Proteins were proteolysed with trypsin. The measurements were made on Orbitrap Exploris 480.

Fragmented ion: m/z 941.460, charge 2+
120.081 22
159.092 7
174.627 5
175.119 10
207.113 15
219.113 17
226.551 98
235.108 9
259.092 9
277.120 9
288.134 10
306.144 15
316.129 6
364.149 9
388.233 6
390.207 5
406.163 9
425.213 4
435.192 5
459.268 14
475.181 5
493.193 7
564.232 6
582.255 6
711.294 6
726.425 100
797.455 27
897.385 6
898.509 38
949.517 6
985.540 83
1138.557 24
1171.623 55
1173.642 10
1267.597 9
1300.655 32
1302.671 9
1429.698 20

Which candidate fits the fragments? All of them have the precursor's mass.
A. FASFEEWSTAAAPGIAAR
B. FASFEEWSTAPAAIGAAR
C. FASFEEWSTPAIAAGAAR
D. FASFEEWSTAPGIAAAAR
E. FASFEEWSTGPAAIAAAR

Answer: D

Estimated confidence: almost certain, 99%
Peak labels:
726.425: y(8)
985.540: y(11)
1171.623: y(12)
898.509: y(10)
1300.655: y(13)
797.455: y(9)
120.081: F immonium
1429.698: y(14)
219.113: b(2)
207.113: internal-SF-CO
306.144: b(3)
459.268: y(5)
288.134: b(3)-H2O
175.119: y(1)
235.108: internal-SF
406.163: internal-FEE
259.092: internal-EE
364.149: internal-SFE
277.120: internal-FE
493.193: internal-SFEE
159.092: W immonium
582.255: b(5)
711.294: b(6)
316.129: internal-EW
897.385: b(7)
388.233: y(4)